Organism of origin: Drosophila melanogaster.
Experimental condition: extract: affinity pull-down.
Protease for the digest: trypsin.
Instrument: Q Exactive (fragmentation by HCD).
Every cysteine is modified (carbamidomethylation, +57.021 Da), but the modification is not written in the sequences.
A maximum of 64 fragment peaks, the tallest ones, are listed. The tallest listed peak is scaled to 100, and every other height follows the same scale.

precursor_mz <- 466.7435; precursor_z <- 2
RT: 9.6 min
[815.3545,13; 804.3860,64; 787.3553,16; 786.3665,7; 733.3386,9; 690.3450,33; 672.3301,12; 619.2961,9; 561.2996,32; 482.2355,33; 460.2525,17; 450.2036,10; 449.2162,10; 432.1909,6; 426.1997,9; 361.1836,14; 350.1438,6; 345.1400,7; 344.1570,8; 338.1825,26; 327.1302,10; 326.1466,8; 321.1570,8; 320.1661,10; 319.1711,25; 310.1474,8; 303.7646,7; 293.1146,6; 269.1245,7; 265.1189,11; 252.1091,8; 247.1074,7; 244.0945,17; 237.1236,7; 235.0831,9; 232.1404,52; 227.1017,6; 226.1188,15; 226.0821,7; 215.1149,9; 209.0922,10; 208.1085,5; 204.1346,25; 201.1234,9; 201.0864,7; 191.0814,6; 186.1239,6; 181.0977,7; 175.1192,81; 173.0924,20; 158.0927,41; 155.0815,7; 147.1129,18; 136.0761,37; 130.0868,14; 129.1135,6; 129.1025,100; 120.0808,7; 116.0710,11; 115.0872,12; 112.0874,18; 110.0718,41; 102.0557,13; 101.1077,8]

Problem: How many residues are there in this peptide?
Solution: Its length is 8 residues.

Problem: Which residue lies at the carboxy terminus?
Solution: Arginine [R].

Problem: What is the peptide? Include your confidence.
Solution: {"KNETVEGR": 0.99}

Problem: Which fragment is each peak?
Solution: a1 (101.11); immonium E (102.06); immonium R-NH3 (112.09); immonium R (129.11); y1-NH3 (158.09); y1 (175.12); y2-NH3 (215.11); b2-NH3 (226.12); y2 (232.14); b4++ (237.12); int NET-H2O (327.13); y3-NH3 (344.16); int NET (345.14); y3 (361.18); y4 (460.25); y5 (561.30); y6-H2O (672.33); y6 (690.35); y7-NH3 (787.36); y7 (804.39)

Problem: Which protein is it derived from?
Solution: Fatty acyl-CoA reductase (Sgp, Q9VLJ7), residues 48 to 55.

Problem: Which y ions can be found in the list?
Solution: y1, y2, y3, y4, y5, y6 and y7.

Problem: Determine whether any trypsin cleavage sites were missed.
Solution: 1 in total, after K1.